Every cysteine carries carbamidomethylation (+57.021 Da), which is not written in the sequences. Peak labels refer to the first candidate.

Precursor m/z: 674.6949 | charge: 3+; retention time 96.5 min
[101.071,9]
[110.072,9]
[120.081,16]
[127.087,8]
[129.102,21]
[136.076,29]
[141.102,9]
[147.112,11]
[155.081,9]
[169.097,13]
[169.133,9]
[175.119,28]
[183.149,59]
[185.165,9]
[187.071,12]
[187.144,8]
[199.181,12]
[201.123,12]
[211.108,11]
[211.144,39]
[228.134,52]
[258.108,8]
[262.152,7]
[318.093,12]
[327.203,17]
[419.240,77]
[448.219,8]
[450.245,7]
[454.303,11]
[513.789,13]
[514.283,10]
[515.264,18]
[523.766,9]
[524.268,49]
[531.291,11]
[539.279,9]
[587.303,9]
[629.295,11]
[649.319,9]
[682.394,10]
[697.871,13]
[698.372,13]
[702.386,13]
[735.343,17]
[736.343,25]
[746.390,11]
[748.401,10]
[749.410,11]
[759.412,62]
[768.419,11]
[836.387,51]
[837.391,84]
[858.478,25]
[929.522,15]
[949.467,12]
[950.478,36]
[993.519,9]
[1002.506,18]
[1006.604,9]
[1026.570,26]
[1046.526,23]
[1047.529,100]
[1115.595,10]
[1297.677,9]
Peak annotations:
m/z 759.412: y7
m/z 228.134: b2
m/z 175.119: y1
m/z 1026.570: y10
m/z 858.478: y8
m/z 327.203: b3
m/z 120.081: imm. F
m/z 929.522: y9
m/z 702.386: y6
m/z 698.372: y14²⁺ iso1
m/z 513.789: y10²⁺
m/z 697.871: y14²⁺
m/z 746.390: y15²⁺
m/z 211.108: b2-NH3
m/z 531.291: b5
m/z 101.071: imm. Q
m/z 539.279: int. PSSPAV
m/z 1297.677: y13
m/z 262.152: y2
Best hit: VQVFGPPPSSPAVGNNVISR
Confidence: 99%
Modifications: none
Molecular formula: C90H144N26O27
Calculated monoisotopic mass: 2021.0694 Da
Matched intensity: 27%
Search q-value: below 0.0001
Observed mass: 2021.063 Da
Stretches of unproven order: V1-Q2, F4-G5, P8-S10, N15-I18

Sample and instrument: organism=Dreissena rostriformis bugensis. The sample: material: digestive gland. Digestion of the proteins employed trypsin. Note that the instrument was Q Exactive HF-X.